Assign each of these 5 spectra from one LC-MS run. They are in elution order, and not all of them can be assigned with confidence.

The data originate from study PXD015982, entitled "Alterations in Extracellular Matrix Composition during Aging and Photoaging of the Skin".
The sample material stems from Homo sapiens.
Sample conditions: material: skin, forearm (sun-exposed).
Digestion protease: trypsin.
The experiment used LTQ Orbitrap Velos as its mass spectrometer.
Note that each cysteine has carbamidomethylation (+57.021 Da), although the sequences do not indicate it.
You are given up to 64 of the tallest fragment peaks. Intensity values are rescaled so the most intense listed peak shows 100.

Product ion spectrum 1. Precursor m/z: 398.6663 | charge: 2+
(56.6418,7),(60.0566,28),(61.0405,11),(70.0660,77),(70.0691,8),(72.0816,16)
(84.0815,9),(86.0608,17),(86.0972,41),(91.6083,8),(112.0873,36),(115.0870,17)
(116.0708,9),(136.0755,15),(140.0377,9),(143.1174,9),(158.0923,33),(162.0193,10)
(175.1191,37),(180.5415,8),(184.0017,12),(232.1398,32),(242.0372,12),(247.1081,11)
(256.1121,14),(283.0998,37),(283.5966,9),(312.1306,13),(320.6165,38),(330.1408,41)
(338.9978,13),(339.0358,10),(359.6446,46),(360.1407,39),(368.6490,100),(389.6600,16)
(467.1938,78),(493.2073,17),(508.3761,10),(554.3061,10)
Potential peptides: unassigned

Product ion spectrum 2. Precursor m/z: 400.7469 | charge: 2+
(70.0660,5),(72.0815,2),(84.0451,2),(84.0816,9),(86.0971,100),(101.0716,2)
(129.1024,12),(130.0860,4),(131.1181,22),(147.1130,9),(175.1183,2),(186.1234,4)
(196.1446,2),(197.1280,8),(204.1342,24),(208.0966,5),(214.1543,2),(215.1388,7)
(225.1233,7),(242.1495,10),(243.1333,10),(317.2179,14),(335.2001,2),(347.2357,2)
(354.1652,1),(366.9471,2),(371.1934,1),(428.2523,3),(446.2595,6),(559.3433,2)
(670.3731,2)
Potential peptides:
1. LQIELGK 45%
2. LQIEIGK 45%
These differ only by I and L, which have the same mass.
Matched peaks, assuming the first:
| m/z | ion |
|---|---|
| 84.0451 | imm E-H2O |
| 84.0816 | imm K-NH3 |
| 86.0971 | imm L/I |
| 101.0716 | imm Q |
| 129.1024 | y1-H2O |
| 130.0860 | y1-NH3 |
| 147.1130 | y1 |
| 186.1234 | y2-H2O |
| 204.1342 | y2 |
| 214.1543 | a2 |
| 215.1388 | int(IE-CO) |
| 225.1233 | b2-NH3 |
| 242.1495 | b2 |
| 243.1333 | int(IE) |
| 317.2179 | y3 |
| 335.2001 | y6-H2O²⁺ |
| 371.1934 | int(QIE) |
| 428.2523 | y4-H2O |
| 446.2595 | y4 |
| 559.3433 | y5 |
| 670.3731 | y6-NH3 |

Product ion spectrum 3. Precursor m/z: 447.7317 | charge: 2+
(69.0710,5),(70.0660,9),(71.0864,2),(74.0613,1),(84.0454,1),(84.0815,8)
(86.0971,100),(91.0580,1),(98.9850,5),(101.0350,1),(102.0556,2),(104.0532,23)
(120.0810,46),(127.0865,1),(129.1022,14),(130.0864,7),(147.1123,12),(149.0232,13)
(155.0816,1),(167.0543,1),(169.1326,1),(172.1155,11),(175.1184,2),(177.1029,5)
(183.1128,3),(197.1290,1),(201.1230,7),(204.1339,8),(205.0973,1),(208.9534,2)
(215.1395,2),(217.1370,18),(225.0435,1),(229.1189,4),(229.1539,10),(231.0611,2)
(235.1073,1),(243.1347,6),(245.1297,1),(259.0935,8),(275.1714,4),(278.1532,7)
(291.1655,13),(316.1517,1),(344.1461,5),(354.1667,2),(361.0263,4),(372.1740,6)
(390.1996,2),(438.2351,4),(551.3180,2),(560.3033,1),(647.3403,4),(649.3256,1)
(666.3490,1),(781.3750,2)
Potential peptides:
1. IDDLFSGK 99%
Share of listed intensity explained: 58%
Order not shown by the fragments: none
Matched peaks:
| m/z | ion |
|---|---|
| 84.0815 | imm K-NH3 |
| 86.0971 | imm L/I |
| 120.0810 | imm F |
| 129.1022 | y1-H2O |
| 130.0864 | y1-NH3 |
| 147.1123 | y1 |
| 201.1230 | a2 |
| 204.1339 | y2 |
| 229.1189 | b2 |
| 231.0611 | int(DD) |
| 235.1073 | int(FS) |
| 291.1655 | y3 |
| 316.1517 | a3 |
| 344.1461 | b3 |
| 438.2351 | y4 |
| 551.3180 | y5 |
| 649.3256 | y6-NH3 |
| 666.3490 | y6 |
| 781.3750 | y7 |

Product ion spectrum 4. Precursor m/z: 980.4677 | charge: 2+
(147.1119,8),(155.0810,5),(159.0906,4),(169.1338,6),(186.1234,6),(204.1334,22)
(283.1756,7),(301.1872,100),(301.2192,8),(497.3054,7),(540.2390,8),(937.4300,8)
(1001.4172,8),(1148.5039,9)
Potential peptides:
1. DVTHSTM[Oxidation]NVFWEPVPGK 90%
Share of listed intensity explained: 89%
Order not shown by the fragments: D1-S5, T6-F10, W11-E12, P13-V14
Matched peaks:
| m/z | ion |
|---|---|
| 147.1119 | y1 |
| 155.0810 | int(PG) |
| 159.0906 | imm W |
| 186.1234 | y2-H2O |
| 204.1334 | y2 |
| 283.1756 | y3-H2O |
| 301.1872 | y3 |
| 497.3054 | y5 |
| 540.2390 | b5 |
| 937.4300 | b9-CH4SO |
| 1148.5039 | b10 |

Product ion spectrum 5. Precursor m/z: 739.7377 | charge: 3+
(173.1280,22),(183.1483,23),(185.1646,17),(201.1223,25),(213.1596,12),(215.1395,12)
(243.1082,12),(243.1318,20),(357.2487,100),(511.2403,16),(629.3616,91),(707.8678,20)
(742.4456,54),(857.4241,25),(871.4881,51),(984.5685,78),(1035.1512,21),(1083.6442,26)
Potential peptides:
1. VTFNGLNQM[Oxidation]IVIELGTNPLK 90%
Share of listed intensity explained: 87%
Order not shown by the fragments: V1-T2, F3-I10, G15-N17, P18-K20
Matched peaks:
| m/z | ion |
|---|---|
| 173.1280 | a2 |
| 185.1646 | int(IV-CO) |
| 201.1223 | b2 |
| 213.1596 | int(IV) |
| 215.1395 | int(IE-CO) |
| 243.1082 | int(NQ) |
| 243.1318 | int(IE) |
| 357.2487 | y3 |
| 629.3616 | y6 |
| 742.4456 | y7 |
| 857.4241 | b8-NH3 |
| 871.4881 | y8 |
| 984.5685 | y9 |
| 1083.6442 | y10 |